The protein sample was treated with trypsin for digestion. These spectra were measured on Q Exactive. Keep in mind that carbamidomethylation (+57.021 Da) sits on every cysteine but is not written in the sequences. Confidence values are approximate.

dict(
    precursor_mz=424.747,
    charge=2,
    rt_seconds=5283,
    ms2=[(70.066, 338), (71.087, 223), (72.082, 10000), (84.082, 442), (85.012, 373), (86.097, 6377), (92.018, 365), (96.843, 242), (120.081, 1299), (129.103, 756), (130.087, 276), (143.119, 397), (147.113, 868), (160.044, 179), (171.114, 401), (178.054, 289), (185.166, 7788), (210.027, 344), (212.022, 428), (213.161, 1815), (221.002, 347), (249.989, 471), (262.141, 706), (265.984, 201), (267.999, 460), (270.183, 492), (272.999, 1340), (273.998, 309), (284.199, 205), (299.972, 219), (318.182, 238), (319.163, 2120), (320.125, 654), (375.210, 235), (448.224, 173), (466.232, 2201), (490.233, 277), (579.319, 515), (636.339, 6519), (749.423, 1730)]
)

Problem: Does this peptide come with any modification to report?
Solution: The answer is no.

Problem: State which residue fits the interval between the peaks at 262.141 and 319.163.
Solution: The two peaks differ by 57.022; this matches glycine (G), residue mass 57.021.

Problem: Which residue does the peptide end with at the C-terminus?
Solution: Lysine, written K.

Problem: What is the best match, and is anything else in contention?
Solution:
1. VLGLFGDK (confident)

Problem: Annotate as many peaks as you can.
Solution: 72.082 = immonium V | 84.082 = immonium K-17 | 86.097 = immonium L/I | 120.081 = immonium F | 129.103 = y1-18 | 130.087 = y1-17 | 143.119 = int(LG-28) | 147.113 = y1 | 171.114 = int(LG) | 185.166 = a2 | 213.161 = b2 | 262.141 = y2 | 270.183 = b3 | 284.199 = int(LGL) | 318.182 = int(GLF) | 319.163 = y3 | 320.125 = int(FGD) | 448.224 = y4-18 | 466.232 = y4 | 579.319 = y5 | 636.339 = y6 | 749.423 = y7

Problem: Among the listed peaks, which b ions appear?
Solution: b2 and b3.

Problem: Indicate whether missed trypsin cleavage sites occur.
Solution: None present.